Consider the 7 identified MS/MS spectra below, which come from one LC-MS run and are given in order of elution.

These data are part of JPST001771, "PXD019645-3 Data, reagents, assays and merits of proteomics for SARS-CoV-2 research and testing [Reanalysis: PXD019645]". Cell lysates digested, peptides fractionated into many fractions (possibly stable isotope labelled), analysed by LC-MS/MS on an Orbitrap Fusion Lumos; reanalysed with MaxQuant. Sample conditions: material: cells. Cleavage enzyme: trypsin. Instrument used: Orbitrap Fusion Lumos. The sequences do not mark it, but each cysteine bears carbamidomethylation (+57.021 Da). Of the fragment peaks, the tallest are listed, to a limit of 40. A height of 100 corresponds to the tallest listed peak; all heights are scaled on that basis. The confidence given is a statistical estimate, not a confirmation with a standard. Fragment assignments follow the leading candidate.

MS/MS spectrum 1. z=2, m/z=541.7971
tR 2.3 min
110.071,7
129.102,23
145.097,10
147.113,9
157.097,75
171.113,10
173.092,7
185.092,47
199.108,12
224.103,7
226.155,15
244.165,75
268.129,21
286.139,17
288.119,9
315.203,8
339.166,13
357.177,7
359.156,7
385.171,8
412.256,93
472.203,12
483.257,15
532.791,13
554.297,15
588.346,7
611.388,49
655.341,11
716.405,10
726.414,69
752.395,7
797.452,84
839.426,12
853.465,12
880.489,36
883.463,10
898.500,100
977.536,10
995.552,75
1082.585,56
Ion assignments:
m/z 147.11: y1
m/z 244.17: y2
m/z 315.20: y3
m/z 412.26: y4
m/z 611.39: y6
m/z 726.41: y7
m/z 797.45: y8
m/z 898.50: y9
m/z 995.55: y10
m/z 185.09: b2
m/z 286.14: b3
m/z 357.18: b4
m/z 472.20: b5
m/z 839.43: b9
m/z 129.10: y1-H2O
m/z 226.16: y2-H2O
m/z 880.49: y9-H2O
m/z 977.54: y10-H2O
m/z 268.13: b3-H2O
m/z 339.17: b4-H2O
m/z 157.10: a2
m/z 532.79: prec-H2O^2+
m/z 1082.59: prec
m/z 145.10: internal TA-CO
m/z 171.11: internal PT-CO
m/z 173.09: internal TA
m/z 199.11: internal PT
m/z 288.12: internal TAD
m/z 359.16: internal TADA
m/z 385.17: internal PTAD
Sequence: SPTADAKPAPK
Assignment confidence: 99%

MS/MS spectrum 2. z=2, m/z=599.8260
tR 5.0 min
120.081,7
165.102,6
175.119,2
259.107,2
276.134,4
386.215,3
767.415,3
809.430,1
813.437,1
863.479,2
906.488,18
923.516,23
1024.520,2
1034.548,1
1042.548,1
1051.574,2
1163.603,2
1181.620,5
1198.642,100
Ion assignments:
m/z 175.12: y1
m/z 386.22: y3
m/z 923.52: y8
m/z 1051.57: y9
m/z 276.13: b2
m/z 813.44: b7
m/z 809.43: y7-NH3
m/z 906.49: y8-NH3
m/z 1034.55: y9-NH3
m/z 259.11: b2-NH3
m/z 1198.64: prec
m/z 120.08: F immonium
Sequence: FQPGNLRPNR
Assignment confidence: 90%

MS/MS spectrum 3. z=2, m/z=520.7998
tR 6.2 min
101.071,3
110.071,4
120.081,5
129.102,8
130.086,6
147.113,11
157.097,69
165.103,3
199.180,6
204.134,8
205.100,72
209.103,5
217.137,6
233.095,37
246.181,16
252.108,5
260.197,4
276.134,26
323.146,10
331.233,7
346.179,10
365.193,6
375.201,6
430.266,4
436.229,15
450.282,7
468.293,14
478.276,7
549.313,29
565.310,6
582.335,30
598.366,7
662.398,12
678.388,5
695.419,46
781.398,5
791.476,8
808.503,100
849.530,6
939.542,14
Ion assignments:
m/z 147.11: y1
m/z 260.20: y2
m/z 331.23: y3
m/z 468.29: y4
m/z 582.34: y5
m/z 695.42: y6
m/z 808.50: y7
m/z 939.54: y8
m/z 233.10: b2
m/z 346.18: b3
m/z 781.40: b7
m/z 129.10: y1-H2O
m/z 130.09: y1-NH3
m/z 450.28: y4-H2O
m/z 565.31: y5-NH3
m/z 678.39: y6-NH3
m/z 791.48: y7-NH3
m/z 205.10: a2
m/z 209.10: internal HA
m/z 252.11: internal NH
m/z 323.15: internal NHA
m/z 365.19: internal INH
m/z 436.23: internal INHA
m/z 478.28: internal LINH
m/z 110.07: H immonium
Sequence: TMLINHALK
Assignment confidence: 99%

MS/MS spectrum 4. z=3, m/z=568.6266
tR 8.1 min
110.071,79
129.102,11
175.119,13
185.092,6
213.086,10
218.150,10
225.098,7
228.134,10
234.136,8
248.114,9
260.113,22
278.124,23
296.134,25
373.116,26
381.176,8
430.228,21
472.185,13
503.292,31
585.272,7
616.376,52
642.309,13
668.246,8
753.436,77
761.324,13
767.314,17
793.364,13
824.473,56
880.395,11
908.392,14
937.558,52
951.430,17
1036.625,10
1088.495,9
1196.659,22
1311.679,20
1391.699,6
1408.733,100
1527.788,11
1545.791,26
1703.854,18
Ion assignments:
m/z 175.12: y1
m/z 503.29: y4
m/z 616.38: y5
m/z 753.44: y6
m/z 824.47: y7
m/z 937.56: y8
m/z 1036.63: y9
m/z 1196.66: y10
m/z 1311.68: y11
m/z 1408.73: y12
m/z 1545.79: y13
m/z 296.13: b3
m/z 668.25: b6
m/z 767.31: b7
m/z 880.40: b8
m/z 951.43: b9
m/z 1088.50: b10
m/z 1391.70: y12-NH3
m/z 1527.79: y13-H2O
m/z 278.12: b3-H2O
m/z 1703.85: prec
m/z 185.09: internal PD-CO
m/z 213.09: internal PD
m/z 225.10: internal SH
m/z 228.13: internal LN
m/z 373.12: internal PDC
m/z 472.19: internal PDCV
m/z 585.27: internal PDCVL
m/z 110.07: H immonium
Sequence: ASHPDCVLAHLNTLR
Assignment confidence: 99%

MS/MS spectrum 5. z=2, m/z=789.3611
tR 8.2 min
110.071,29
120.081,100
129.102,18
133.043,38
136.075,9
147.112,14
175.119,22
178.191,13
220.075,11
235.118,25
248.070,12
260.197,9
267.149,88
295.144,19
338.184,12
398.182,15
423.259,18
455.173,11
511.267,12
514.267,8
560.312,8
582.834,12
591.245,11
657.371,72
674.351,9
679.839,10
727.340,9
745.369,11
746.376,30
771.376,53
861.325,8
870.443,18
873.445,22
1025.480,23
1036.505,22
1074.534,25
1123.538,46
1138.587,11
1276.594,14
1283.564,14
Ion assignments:
m/z 147.11: y1
m/z 260.20: y2
m/z 423.26: y3
m/z 560.31: y4
m/z 657.37: y5
m/z 873.45: y7
m/z 1036.51: y8
m/z 1123.54: y9
m/z 1283.56: y10
m/z 295.14: b2
m/z 455.17: b3
m/z 129.10: y1-H2O
m/z 267.15: a2
m/z 220.08: internal CS-CO
m/z 235.12: internal PH
m/z 248.07: internal CS
m/z 398.18: internal PHY
m/z 511.27: internal PHYI
m/z 110.07: H immonium
m/z 120.08: F immonium
m/z 133.04: C(cam) immonium
m/z 136.08: Y immonium
Sequence: FFCSYSEPHYIK
Assignment confidence: 99%

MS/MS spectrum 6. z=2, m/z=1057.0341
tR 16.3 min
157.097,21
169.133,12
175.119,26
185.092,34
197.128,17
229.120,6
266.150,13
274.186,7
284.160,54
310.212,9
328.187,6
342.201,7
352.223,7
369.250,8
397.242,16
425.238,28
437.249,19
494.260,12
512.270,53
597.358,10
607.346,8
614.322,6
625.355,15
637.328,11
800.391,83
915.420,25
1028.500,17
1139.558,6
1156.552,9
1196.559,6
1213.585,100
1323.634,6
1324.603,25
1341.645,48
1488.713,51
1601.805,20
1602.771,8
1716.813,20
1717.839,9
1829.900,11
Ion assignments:
m/z 175.12: y1
m/z 274.19: y2
m/z 437.25: y3
m/z 637.33: y5
m/z 800.39: y6
m/z 915.42: y7
m/z 1028.50: y8
m/z 1156.55: y9
m/z 1213.59: y10
m/z 1341.65: y11
m/z 1488.71: y12
m/z 1601.81: y13
m/z 1716.81: y14
m/z 1829.90: y15
m/z 185.09: b2
m/z 284.16: b3
m/z 397.24: b4
m/z 512.27: b5
m/z 625.36: b6
m/z 1196.56: y10-NH3
m/z 1323.63: y11-H2O
m/z 1324.60: y11-NH3
m/z 266.15: b3-H2O
m/z 494.26: b5-H2O
m/z 607.35: b6-H2O
m/z 157.10: a2
m/z 369.25: a4
m/z 597.36: a6
m/z 169.13: internal PV-CO
m/z 197.13: internal PV
m/z 229.12: internal LD
m/z 310.21: internal PVL
m/z 328.19: internal VLD
m/z 342.20: internal LDL
m/z 425.24: internal PVLD
Sequence: SPVLDLFQGQLDYAEYVR
Assignment confidence: 99%

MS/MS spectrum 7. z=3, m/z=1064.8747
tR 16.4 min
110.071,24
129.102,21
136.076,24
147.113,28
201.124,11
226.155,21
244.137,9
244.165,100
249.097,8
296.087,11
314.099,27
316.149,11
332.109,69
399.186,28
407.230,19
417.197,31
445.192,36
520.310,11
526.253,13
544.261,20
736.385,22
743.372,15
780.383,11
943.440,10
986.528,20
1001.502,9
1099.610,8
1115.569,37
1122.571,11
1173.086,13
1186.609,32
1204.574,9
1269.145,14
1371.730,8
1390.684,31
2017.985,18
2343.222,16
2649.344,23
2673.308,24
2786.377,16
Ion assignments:
m/z 147.11: y1
m/z 244.17: y2
m/z 407.23: y3
m/z 520.31: y4
m/z 736.39: y6
m/z 986.53: y8
m/z 1115.57: y9
m/z 1186.61: y10
m/z 2649.34: y23
m/z 332.11: b3
m/z 445.19: b4
m/z 544.26: b5
m/z 1390.68: b12
m/z 2673.31: b24
m/z 2786.38: b25
m/z 129.10: y1-H2O
m/z 226.16: y2-H2O
m/z 314.10: b3-H2O
m/z 526.25: b5-H2O
m/z 417.20: a4
m/z 201.12: internal LS
m/z 316.15: internal SDI
m/z 110.07: H immonium
m/z 136.08: Y immonium
Sequence: ESDIVLYALDRDPTAYALAEHLSELYPK
Assignment confidence: 90%